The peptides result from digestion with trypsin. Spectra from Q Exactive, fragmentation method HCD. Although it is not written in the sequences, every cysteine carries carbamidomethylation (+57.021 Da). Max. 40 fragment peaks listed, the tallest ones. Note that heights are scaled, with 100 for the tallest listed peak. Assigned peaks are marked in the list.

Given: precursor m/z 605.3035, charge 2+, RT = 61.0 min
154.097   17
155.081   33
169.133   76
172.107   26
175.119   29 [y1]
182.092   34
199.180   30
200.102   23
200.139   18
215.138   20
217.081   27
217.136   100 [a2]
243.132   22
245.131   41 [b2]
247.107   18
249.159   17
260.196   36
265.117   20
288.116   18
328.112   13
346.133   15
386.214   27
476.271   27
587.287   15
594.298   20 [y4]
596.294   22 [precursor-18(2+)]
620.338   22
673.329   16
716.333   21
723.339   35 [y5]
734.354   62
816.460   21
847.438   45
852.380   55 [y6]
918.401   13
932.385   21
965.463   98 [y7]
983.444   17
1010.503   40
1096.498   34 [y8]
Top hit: IMLEEQQYR
ID confidence: 0.90
Competing matches: none close
PTMs: none; Calculated mass: 1208.5860 Da; Share of listed intensity explained: 35%; Cleavages seen: 6 of 8; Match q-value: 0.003; Measured neutral mass: 1208.592 Da; Stretches of unproven order: Q6-Y8